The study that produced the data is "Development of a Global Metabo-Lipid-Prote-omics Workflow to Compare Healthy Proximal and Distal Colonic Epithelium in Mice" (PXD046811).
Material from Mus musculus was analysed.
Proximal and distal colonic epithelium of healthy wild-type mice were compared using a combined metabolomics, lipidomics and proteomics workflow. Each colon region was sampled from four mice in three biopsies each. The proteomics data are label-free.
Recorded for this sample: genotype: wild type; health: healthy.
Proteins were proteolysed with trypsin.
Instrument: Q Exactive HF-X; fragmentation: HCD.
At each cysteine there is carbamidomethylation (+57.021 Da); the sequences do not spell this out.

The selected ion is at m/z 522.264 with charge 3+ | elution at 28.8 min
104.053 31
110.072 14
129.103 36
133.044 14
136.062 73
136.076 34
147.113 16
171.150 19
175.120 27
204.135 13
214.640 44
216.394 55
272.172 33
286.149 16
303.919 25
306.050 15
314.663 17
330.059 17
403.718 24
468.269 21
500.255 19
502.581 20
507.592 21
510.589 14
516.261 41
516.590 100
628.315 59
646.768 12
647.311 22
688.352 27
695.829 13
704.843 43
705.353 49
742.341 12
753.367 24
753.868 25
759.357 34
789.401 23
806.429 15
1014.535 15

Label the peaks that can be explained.
175.12  y(1)+ +R
272.17  y(2)+ +P
214.64  y(3)++ +R
806.43  y(7)+
403.72  y(7)++
704.84  y(14)++
500.26  b(5)+
286.15  b(6)++ +A
628.32  b(7)+ +G
314.66  b(7)++
759.36  b(8)+ +M
647.31  b(13)++
695.83  b(14)++ +P
468.27  y(4)-NH3+
688.35  y(6)-NH3+
789.40  y(7)-NH3+
742.34  b(8)-NH3+
516.26  precursor-H2O+++
516.59  precursor-NH3+++
104.05  imm M
136.08  imm Y

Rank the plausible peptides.
RGASQAGMTGYGRPR
Conf.: 99%
Alternative assignments: none found

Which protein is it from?
Transgelin (Tagln, P37804), residues 183 to 197.

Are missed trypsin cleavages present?
1 (after R1).

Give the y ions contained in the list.
y1, y2, y3, y7 and y14.

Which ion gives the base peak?
Ion: precursor-NH3+++. m/z: 516.590. Corresponds to the whole peptide after loss of ammonia.